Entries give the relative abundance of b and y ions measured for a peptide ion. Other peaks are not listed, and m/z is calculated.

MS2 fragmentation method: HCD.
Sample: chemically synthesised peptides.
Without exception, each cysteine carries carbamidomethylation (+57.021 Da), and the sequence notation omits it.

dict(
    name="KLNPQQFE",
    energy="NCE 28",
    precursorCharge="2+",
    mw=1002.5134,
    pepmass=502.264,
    data={148.060: (71, "y1"), 242.186: (10, "b2"), 291.174: (16, "b5²⁺"), 295.129: (81, "y2"), 355.203: (12, "b6²⁺"), 356.229: (67, "b3"), 423.187: (11, "y3"), 428.737: (5, "b7²⁺"), 581.341: (36, "b5"), 648.299: (48, "y5"), 709.399: (100, "b6"), 856.468: (28, "b7")}
)

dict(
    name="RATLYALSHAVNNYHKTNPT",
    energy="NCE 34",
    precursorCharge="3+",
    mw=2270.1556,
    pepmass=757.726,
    data={120.066: (7, "y1"), 217.118: (100, "y2"), 442.277: (5, "b4"), 507.280: (41, "b9²⁺"), 542.799: (38, "b10²⁺"), 560.304: (14, "y5"), 592.333: (18, "b11²⁺"), 605.341: (16, "b5"), 649.354: (21, "b12²⁺"), 676.378: (21, "b6"), 697.363: (9, "y6"), 706.376: (18, "b13²⁺"), 787.907: (14, "b14²⁺"), 789.462: (27, "b7"), 856.437: (11, "b15²⁺"), 876.494: (64, "b8"), 920.484: (12, "b16²⁺"), 1013.553: (7, "b9"), 1028.030: (12, "b18²⁺"), 1088.512: (9, "y9")}
)

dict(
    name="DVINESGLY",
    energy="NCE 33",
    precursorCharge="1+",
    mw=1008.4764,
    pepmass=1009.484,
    data={182.081: (11, "y1"), 215.103: (100, "b2"), 295.165: (11, "y2"), 328.187: (53, "b3"), 352.187: (3, "y3"), 439.219: (7, "y4"), 442.230: (30, "b4"), 568.261: (5, "y5"), 571.272: (57, "b5"), 658.304: (3, "b6"), 715.326: (14, "b7"), 828.410: (4, "b8")}
)

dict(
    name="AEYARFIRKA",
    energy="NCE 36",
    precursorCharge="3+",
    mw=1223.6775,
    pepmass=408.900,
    data={201.087: (14, "b2"), 218.150: (8, "y2"), 317.705: (2, "y5²⁺"), 374.251: (6, "y3"), 395.756: (6, "y6²⁺"), 431.275: (18, "y7²⁺"), 487.335: (8, "y4"), 512.806: (100, "y8²⁺"), 568.322: (12, "b9²⁺"), 577.327: (58, "y9²⁺"), 634.404: (23, "y5")}
)

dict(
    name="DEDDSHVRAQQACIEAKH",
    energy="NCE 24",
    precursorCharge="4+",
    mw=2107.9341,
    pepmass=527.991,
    data={156.077: (27, "y1"), 245.077: (23, "b2"), 355.209: (4, "y3"), 360.104: (3, "b3"), 451.532: (6, "b12³⁺"), 484.251: (13, "y4"), 516.600: (6, "y13³⁺"), 545.611: (12, "y14³⁺"), 578.282: (7, "y10²⁺"), 583.953: (12, "y15³⁺"), 597.336: (7, "y5"), 622.295: (100, "y16³⁺"), 641.276: (11, "b11²⁺"), 665.310: (3, "y17³⁺"), 676.795: (17, "b12²⁺"), 756.810: (15, "b13²⁺")}
)

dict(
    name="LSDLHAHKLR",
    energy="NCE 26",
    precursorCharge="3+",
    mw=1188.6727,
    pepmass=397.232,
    data={175.119: (4, "y1"), 201.123: (4, "b2"), 288.203: (2, "y2"), 312.701: (1, "y5²⁺"), 381.230: (12, "y6²⁺"), 416.298: (3, "y3"), 437.772: (17, "y7²⁺"), 495.286: (28, "y8²⁺"), 538.802: (100, "y9²⁺"), 553.357: (6, "y4"), 624.394: (8, "y5"), 761.453: (2, "y6")}
)

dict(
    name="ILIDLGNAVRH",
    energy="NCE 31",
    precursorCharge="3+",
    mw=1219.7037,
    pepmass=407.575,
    data={156.077: (71, "y1"), 206.127: (2, "y3²⁺"), 227.175: (64, "b2"), 241.645: (2, "y4²⁺"), 298.667: (8, "y5²⁺"), 312.178: (23, "y2"), 327.178: (13, "y6²⁺"), 340.259: (2, "b3"), 383.720: (38, "y7²⁺"), 411.246: (29, "y3"), 441.233: (29, "y8²⁺"), 455.286: (4, "b4"), 482.283: (29, "y4"), 497.775: (23, "y9²⁺"), 554.317: (6, "y10²⁺"), 596.326: (30, "y5"), 653.348: (100, "y6"), 766.432: (45, "y7"), 881.459: (79, "y8"), 994.543: (2, "y9")}
)

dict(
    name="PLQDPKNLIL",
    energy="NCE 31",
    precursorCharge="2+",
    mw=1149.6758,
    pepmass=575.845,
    data={132.102: (20, "y1"), 211.144: (47, "b2"), 245.186: (15, "y2"), 339.203: (19, "b3"), 397.214: (14, "b7²⁺"), 453.756: (50, "b8²⁺"), 454.230: (77, "b4"), 510.298: (6, "b9²⁺"), 551.282: (6, "b5"), 679.377: (25, "b6"), 697.461: (35, "y6"), 793.420: (29, "b7"), 906.504: (100, "b8"), 940.546: (11, "y8"), 1019.588: (11, "b9"), 1053.630: (9, "y9")}
)

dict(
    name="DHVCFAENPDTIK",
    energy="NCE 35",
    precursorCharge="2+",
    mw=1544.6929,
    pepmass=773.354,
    data={147.113: (12, "y1"), 253.093: (100, "b2"), 260.197: (6, "y2"), 352.162: (30, "b3"), 361.245: (7, "y3"), 476.271: (2, "y4"), 512.192: (8, "b4"), 573.324: (24, "y5"), 659.261: (4, "b5"), 687.367: (6, "y6"), 715.840: (2, "y12²⁺"), 730.298: (6, "b6"), 816.410: (4, "y7"), 859.340: (7, "b7"), 887.447: (6, "y8"), 973.383: (9, "b8"), 1034.515: (5, "y9"), 1194.546: (11, "y10"), 1293.614: (5, "y11")}
)

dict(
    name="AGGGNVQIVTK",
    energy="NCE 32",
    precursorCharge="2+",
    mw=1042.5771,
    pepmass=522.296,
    data={129.066: (37, "b2"), 147.113: (41, "y1"), 186.087: (17, "b3"), 243.109: (8, "b4"), 248.160: (91, "y2"), 344.224: (2, "y6²⁺"), 347.229: (67, "y3"), 357.152: (9, "b5"), 401.245: (2, "y7²⁺"), 429.756: (4, "y8²⁺"), 456.220: (15, "b6"), 458.267: (2, "y9²⁺"), 460.313: (56, "y4"), 486.777: (4, "y10²⁺"), 584.279: (6, "b7"), 588.372: (100, "y5"), 687.440: (60, "y6"), 801.483: (26, "y7"), 858.504: (28, "y8"), 897.479: (1, "b10"), 915.526: (38, "y9"), 972.547: (33, "y10")}
)